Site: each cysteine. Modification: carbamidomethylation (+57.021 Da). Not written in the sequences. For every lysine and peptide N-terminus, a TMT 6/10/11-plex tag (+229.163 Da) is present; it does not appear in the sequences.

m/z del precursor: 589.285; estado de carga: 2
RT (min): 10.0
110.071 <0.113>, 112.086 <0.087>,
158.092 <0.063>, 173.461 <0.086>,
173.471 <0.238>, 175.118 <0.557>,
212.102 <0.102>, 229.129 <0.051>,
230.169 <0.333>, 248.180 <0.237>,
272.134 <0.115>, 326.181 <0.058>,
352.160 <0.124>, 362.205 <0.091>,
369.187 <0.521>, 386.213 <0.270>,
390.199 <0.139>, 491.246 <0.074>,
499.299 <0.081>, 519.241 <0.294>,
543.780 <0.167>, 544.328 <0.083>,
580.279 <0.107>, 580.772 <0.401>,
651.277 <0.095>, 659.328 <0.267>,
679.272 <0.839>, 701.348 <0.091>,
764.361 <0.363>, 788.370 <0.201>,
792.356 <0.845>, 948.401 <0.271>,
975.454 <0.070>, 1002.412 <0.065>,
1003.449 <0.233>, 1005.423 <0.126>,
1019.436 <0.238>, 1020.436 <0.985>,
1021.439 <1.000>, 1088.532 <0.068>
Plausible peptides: {"CECIPNR": "99%"}
Bond coverage: 5 of 6 | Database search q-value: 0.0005 | Protein: Uncharacterized protein (CTHT_0055120, G0SBX3) | Position in protein: 224-230 | Protein's organism: Chaetomium thermophilum | Observed mass: 1176.555 Da
Annotation: b4 = 792.356, b3 = 679.272, y1 = 175.118, y3-NH3 = 369.187, parent-NH3++ = 580.772, a4 = 764.361, intact tag = 230.169, b2 = 519.241, y3 = 386.213, y5 = 659.328, b6 = 1003.449, y6 = 788.370, b1 = 390.199, y2-NH3 = 272.134, parent-H2O++ = 580.279, int. PN = 212.102, a3 = 651.277, a1 = 362.205, imm R-NH3 = 112.086, y4 = 499.299, a2 = 491.246, a6 = 975.454, y1-NH3 = 158.092

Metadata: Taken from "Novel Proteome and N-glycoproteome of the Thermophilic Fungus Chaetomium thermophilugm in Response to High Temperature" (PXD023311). Sample species: Thermochaetoides thermophila. Conditions of this sample: strain: CGMCC 3.17990; material: mycelium; medium: CCM medium; time: 3 days growth; temperature: 30, 50 and 55 °C mixed in one TMT set; fraction: 12. The digesting enzyme was trypsin. Measured on Q Exactive Plus (HCD).